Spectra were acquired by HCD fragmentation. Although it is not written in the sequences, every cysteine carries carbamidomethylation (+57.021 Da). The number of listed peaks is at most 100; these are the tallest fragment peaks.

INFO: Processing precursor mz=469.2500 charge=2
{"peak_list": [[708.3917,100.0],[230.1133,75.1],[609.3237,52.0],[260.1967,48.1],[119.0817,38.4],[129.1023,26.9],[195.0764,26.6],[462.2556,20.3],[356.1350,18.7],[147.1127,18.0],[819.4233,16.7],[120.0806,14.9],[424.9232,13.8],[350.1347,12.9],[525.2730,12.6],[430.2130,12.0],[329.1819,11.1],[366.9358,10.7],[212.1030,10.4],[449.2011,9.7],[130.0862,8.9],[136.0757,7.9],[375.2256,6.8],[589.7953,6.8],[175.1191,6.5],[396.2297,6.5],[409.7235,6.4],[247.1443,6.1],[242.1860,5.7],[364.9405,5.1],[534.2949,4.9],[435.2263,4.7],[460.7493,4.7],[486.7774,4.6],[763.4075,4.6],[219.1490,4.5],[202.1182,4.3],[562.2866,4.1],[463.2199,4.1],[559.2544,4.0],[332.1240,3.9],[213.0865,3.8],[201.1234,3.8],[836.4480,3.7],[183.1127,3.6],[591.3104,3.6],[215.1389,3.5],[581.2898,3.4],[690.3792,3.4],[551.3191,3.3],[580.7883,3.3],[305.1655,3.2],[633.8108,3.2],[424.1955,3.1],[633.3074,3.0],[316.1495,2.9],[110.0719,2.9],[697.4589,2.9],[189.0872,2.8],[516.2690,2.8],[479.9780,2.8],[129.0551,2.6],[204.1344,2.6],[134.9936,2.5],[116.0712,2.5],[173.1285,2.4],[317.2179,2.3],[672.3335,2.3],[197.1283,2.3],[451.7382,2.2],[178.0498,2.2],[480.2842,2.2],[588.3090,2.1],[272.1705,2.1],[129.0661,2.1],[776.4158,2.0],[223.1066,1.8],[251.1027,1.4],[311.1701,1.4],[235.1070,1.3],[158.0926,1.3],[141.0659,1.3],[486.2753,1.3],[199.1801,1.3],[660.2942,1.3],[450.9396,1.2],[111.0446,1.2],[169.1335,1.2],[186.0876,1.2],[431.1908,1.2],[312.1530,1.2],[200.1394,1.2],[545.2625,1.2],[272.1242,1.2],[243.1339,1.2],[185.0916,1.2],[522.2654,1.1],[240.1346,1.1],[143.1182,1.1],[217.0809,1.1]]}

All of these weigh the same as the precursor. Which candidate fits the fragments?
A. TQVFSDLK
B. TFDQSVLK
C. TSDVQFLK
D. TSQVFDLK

(A)
The matched b and y ions number 10 for A, 3 for B, 4 for C and 5 for D.

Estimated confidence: highly likely
Peak identities: 120.08 imm(F), 129.10 y1-H2O, 130.09 y1-NH3, 147.11 y1, 202.12 a2, 212.10 b2-H2O, 213.09 b2-NH3, 219.15 internal-VF-CO, 230.11 b2, 235.11 internal-FS, 242.19 y2-H2O, 247.14 internal-VF, 260.20 y2, 305.17 y5²⁺, 311.17 b3-H2O, 312.15 b3-NH3, 316.15 internal-SDL, 329.18 b3, 332.12 internal-FSD-H2O, 350.13 internal-FSD, 375.23 y3, 409.72 y7-H2O²⁺, 449.20 internal-VFSD, 462.26 y4, 463.22 internal-FSDL, 591.31 y5-H2O, 609.32 y5, 660.29 b6-H2O, 690.38 y6-H2O, 708.39 y6, 819.42 y7-NH3, 836.45 y7